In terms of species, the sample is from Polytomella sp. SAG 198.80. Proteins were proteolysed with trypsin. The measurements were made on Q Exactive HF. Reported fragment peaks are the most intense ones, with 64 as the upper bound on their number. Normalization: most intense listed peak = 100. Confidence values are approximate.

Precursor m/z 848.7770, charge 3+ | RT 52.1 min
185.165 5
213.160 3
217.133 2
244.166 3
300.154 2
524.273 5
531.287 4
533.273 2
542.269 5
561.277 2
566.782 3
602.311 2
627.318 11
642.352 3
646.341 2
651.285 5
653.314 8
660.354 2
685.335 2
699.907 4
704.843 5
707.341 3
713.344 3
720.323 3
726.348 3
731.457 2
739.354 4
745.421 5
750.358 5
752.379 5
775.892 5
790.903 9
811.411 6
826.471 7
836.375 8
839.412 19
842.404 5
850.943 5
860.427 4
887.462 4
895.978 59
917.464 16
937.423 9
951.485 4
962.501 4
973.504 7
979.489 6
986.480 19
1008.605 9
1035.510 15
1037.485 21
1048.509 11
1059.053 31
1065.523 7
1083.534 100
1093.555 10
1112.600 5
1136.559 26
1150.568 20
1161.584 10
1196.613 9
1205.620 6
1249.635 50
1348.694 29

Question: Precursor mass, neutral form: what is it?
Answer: 2543.309 Da, where the mass equals 3 times (m/z − 1.00728).

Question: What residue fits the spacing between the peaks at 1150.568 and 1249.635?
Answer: It works out to 99.067, which fits valine (V) (residue mass 99.068).

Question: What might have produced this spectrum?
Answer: IVTWVNEHGGGVVIPFSVEFETK [99%]

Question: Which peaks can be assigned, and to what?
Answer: {"524.27": "y(4)+", "653.31": "y(5)+", "752.38": "y(6)+", "839.41": "y(7)+", "986.48": "y(8)+", "1083.53": "y(9)+", "542.27": "y(9)++", "1196.61": "y(10)+", "973.50": "y(18)++", "213.16": "b(2)+", "979.49": "b(8)+", "1093.56": "b(10)+", "1150.57": "b(11)+", "1249.64": "b(12)+", "1348.69": "b(13)+", "1065.52": "y(9)-H2O+", "533.27": "y(9)-H2O++", "566.78": "b(11)-H2O++", "185.17": "a(2)+", "707.34": "int PFSVEF"}

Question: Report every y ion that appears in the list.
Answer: y4, y5, y6, y7, y8, y9, y10 and y18.

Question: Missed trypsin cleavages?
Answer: Zero.

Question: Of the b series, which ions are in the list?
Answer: b2, b8, b10, b11, b12 and b13.